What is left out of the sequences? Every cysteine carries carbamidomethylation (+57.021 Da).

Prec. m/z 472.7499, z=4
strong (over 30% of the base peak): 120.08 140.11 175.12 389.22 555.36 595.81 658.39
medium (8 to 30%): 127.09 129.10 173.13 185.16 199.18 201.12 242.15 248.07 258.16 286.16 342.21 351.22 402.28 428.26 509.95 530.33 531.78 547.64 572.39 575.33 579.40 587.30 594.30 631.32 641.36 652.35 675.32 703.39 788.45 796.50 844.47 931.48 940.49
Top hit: SCLVRPLMN(deam)DEGLKVR 0.85
Molecular formula: C79H138N24O25S2; Calculated mass: 1886.9706 Da; Explained intensity: 29%; Bond coverage: 7 of 15; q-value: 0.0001; Source protein: Aldehyde dehydrogenase, dimeric NADP-preferring (ALDH3A1, P30838); Position in protein: 427-442; Precursor neutral mass: 1886.970 Da
Peak identities: 175.12: y1 +R, 402.28: y3 +KV, 572.39: y5 +GL, 351.22: y6++ +E, 931.48: y8 +N(deam)D, 509.95: y13+++, 547.64: y14+++ +L, 248.07: b2 +SC, 555.36: y5-NH3, 342.21: y6-H2O++

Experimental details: The study covers Escherichia coli and Homo sapiens. Sample conditions: strain: A549; material: cells; treatment: 4% formaldehyde fixation; dose: 1 mM labeling reagent; time: 30 min labeling; medium: Ham's F-12K with 10% FBS. Proteins were proteolysed with trypsin. Note that the data were acquired on Orbitrap Eclipse with HCD fragmentation.